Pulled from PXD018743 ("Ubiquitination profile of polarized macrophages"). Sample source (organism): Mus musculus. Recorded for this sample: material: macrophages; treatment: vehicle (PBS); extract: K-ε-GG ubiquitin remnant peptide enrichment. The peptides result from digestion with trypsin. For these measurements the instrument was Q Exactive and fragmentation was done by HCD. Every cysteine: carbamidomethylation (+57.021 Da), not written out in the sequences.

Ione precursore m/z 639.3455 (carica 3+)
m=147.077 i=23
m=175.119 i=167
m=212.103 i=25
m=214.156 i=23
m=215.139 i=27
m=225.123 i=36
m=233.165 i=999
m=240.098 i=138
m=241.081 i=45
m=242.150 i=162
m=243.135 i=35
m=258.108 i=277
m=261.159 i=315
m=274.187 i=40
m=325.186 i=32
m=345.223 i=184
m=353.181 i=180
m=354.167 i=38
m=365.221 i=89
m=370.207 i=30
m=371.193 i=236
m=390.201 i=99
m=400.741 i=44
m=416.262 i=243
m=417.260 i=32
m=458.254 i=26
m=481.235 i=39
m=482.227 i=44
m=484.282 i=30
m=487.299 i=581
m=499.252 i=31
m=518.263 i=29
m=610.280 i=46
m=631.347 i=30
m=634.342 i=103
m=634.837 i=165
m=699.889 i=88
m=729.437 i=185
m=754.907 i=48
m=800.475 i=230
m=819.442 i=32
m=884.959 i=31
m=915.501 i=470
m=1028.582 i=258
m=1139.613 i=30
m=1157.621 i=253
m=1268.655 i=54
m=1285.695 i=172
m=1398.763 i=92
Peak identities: 175.119 -> y1; 274.187 -> y2; 345.223 -> y3; 416.262 -> y4; 487.299 -> y5; 729.437 -> y6; 365.221 -> y6^2+; 800.475 -> y7; 400.741 -> y7^2+; 915.501 -> y8; 458.254 -> y8^2+; 1028.582 -> y9; 1157.621 -> y10; 1285.695 -> y11; 1398.763 -> y12; 699.889 -> y12^2+; 261.159 -> b2; 390.201 -> b3; 518.263 -> b4; 631.347 -> b5; 1139.613 -> y10-H2O; 1268.655 -> y11-NH3; 634.342 -> y11-H2O^2+; 634.837 -> y11-NH3^2+; 754.907 -> y13-H2O^2+; 819.442 -> y14-H2O^2+; 233.165 -> a2; 214.156 -> int QL-CO; 215.139 -> int LE-CO; 225.123 -> int LE-H2O; 240.098 -> int EQ-H2O; 242.150 -> int QL; 243.135 -> int LE; 258.108 -> int EQ; 353.181 -> int LEQ-H2O; 370.207 -> int QLQ; 371.193 -> int LEQ; 499.252 -> int EQLQ
Top hit: FLEQLQELDAK(+114.04)AAAVR (prob. 99%)
Mods: a diglycine remnant of ubiquitin on K11; Chemical formula: C84H138N24O27; Theoretical neutral mass: 1915.0163 Da; Share of listed intensity explained: 94%; Protein: Vacuolar protein sorting-associated protein 52 homolog (Vps52, Q8C754); Protein positions: 195-210; Neutral mass: 1915.015 Da